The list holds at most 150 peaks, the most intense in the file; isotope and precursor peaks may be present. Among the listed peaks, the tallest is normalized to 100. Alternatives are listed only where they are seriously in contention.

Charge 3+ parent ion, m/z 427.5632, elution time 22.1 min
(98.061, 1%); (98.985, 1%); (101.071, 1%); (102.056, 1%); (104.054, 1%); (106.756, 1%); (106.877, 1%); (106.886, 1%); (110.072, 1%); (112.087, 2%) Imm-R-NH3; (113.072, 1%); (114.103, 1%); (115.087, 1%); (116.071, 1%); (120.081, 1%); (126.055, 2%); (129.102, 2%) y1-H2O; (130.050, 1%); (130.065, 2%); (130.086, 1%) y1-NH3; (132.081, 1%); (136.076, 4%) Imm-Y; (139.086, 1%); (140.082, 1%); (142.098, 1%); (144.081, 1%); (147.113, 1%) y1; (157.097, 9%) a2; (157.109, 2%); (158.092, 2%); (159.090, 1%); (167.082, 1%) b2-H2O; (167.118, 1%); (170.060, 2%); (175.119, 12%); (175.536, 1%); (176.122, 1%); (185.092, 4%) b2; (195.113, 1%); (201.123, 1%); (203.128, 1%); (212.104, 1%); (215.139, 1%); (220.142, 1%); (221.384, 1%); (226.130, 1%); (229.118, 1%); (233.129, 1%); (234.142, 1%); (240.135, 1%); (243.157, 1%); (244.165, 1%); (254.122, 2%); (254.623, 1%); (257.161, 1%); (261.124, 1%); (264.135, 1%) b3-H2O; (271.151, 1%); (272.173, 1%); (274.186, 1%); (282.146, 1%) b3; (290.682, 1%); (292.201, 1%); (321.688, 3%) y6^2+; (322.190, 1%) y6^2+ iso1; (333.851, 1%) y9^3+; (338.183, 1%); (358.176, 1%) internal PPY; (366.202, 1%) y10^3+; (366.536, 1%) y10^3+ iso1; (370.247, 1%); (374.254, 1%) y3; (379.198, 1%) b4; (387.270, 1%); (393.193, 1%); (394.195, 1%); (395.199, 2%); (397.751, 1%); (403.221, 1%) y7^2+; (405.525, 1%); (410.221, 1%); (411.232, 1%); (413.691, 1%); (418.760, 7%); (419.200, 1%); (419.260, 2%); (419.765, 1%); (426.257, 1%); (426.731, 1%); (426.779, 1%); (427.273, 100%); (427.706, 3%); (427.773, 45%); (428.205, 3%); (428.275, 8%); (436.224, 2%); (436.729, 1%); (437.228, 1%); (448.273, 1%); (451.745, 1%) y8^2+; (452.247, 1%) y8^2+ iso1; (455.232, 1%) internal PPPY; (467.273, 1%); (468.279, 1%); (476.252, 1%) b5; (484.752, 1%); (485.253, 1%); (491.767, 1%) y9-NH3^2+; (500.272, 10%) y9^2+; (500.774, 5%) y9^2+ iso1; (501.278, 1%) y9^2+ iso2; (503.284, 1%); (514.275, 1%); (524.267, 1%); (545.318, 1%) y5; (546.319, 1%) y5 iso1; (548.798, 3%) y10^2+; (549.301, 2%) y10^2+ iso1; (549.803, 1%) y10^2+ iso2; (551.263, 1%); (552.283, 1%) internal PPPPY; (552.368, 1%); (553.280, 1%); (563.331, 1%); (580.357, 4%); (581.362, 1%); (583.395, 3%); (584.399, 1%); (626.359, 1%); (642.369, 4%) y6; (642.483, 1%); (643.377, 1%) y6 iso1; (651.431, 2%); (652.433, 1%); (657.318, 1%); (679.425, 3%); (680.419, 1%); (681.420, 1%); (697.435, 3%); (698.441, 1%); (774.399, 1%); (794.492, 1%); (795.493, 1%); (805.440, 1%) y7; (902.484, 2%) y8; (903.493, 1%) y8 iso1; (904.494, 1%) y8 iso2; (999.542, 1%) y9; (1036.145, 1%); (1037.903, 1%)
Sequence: SPPPPYPGNARK
Reliability: 99%
Modified residues: none
Formula: C58H89N17O16
Precursor error: +0.4 ppm
Cleavages seen: 8 of 11
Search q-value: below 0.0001
Measured neutral mass: 1279.668 Da

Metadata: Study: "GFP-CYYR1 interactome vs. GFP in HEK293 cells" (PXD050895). Sample origin: Homo sapiens. The sample: strain: HEK293; material: cell lysate; extract: GFP-Trap affinity pull-down. Protease used: trypsin. Measured on Q Exactive HF-X (HCD).